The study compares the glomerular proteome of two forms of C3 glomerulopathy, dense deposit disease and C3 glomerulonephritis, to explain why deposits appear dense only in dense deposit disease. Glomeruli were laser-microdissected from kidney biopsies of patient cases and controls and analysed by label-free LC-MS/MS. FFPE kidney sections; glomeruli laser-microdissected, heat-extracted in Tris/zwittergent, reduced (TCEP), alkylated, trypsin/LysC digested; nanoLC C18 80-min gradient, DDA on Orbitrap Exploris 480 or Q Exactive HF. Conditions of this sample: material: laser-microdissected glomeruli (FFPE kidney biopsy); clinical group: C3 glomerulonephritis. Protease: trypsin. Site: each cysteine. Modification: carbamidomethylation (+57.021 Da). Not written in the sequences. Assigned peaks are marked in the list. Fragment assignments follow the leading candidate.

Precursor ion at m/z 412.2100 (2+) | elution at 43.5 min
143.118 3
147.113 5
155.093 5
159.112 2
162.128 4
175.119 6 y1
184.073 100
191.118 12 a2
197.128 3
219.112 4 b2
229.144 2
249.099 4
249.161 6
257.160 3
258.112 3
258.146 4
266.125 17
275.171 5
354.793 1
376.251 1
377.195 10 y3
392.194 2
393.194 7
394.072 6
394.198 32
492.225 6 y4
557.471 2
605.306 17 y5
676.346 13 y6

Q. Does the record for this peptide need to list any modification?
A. No reportable modification.

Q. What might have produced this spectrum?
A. FALDMAR (firm)